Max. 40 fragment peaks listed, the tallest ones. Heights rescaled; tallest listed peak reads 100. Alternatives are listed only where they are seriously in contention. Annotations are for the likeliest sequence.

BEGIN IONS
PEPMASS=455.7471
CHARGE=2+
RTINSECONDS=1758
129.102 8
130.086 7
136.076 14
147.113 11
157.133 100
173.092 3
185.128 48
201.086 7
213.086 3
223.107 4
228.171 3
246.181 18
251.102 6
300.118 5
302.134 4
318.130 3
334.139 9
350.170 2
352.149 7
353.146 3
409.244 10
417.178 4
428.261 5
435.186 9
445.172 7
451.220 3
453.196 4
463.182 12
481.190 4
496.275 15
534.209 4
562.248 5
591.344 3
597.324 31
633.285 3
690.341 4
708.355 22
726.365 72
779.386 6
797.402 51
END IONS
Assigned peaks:
* 147.113 = y1
* 246.181 = y2
* 409.244 = y3
* 496.275 = y4
* 597.324 = y5
* 726.365 = y6
* 797.402 = y7
* 185.128 = b2
* 129.102 = y1-H2O
* 130.086 = y1-NH3
* 228.171 = y2-H2O
* 708.355 = y6-H2O
* 779.386 = y7-H2O
* 157.133 = a2
* 173.092 = int. AE-CO
* 201.086 = int. AE
* 223.107 = int. SY-CO
* 251.102 = int. SY
* 300.118 = int. ETS-H2O
* 302.134 = int. AET
* 318.130 = int. ETS
* 334.139 = int. TSY-H2O
* 350.170 = int. SYV
* 352.149 = int. TSY
* 451.220 = int. TSYV
* 481.190 = int. ETSY
* 136.076 = imm(Y)
Interpretation: LAETSYVK, 99%
Mods: none
Monoisotopic mass: 909.4807 Da
Neutral mass: 909.480 Da

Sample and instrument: The sample comes from Homo sapiens. The technique used to fragment the peptides was HCD.